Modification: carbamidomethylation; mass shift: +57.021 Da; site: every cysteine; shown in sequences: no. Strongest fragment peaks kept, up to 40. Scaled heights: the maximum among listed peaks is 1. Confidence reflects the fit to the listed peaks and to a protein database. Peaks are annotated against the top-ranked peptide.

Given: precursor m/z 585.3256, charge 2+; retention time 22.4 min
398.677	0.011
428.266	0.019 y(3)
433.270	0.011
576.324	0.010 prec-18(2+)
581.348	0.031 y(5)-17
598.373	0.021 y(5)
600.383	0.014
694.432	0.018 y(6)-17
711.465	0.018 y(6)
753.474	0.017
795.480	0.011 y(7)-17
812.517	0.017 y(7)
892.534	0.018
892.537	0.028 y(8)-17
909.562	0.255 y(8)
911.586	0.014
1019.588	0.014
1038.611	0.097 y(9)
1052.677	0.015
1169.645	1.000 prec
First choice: MEPTIAVRPR
Match confidence: almost certain, 99%
Lower-ranked matches: none
PTMs: none; Formula: C50H88N16O14S; Explained intensity: 93%; Bonds covered: 6 of 9; Protein's organism: Caulobacter vibrioides; Termini: one end was not made by the enzyme; Residues whose order the peaks leave open: A6-V7, R8-R10

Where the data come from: Organism: Caulobacter vibrioides NA1000. The sample: strain: NA1000; medium: PYE. The proteins underwent trypsin digestion. The peptides were measured on timsTOF Pro.